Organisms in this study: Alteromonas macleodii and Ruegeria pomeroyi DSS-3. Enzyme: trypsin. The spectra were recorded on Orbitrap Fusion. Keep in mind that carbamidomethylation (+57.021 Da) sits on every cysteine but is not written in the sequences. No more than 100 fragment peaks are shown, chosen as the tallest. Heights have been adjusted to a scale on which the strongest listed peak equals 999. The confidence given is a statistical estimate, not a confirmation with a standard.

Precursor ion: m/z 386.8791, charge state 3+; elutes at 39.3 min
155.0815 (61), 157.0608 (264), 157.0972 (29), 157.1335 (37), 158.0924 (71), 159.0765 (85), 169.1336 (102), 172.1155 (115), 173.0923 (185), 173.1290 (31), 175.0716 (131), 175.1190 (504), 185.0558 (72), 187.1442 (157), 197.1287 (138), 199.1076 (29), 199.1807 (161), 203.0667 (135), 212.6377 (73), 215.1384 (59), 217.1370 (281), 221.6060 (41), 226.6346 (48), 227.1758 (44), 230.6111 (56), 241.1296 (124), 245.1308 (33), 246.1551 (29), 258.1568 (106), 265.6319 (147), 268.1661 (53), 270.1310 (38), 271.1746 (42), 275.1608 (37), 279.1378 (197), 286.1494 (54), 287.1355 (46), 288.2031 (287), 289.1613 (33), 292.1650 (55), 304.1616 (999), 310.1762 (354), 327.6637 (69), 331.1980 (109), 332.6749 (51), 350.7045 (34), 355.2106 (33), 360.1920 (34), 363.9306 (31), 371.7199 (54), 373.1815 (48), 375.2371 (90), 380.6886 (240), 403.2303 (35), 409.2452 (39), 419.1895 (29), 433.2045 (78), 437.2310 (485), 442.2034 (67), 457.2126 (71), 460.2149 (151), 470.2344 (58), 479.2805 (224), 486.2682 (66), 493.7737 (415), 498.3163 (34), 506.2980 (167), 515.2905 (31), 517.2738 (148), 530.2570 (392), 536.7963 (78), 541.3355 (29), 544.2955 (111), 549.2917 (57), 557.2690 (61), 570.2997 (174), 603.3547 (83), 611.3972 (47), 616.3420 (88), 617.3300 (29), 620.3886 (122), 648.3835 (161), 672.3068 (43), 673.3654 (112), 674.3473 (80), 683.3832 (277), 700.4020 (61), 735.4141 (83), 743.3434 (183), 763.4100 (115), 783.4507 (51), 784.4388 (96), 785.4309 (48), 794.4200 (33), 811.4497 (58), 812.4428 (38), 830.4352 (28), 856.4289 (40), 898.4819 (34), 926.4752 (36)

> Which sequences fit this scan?
#1 ATLIANRDER 99%

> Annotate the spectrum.
304.1616 → y2
175.1190 → y1
437.2310 → y7(2+)
493.7737 → y8(2+)
380.6886 → y6(2+)
173.0923 → b2
743.3434 → y6-17
544.2955 → y9(2+)
158.0924 → y1-17
457.2126 → internal ANRD
155.0815 → b2-18
286.1494 → y2-18
268.1661 → b3-18
287.1355 → y2-17
672.3068 → y5-17
856.4289 → y7-17
419.1895 → y3
Probably co-isolated: TGVNDIR [z=2] - b2 159.0765, y2 288.2031, y3 403.2303, y4 517.2738, y5 616.3420, y6 673.3654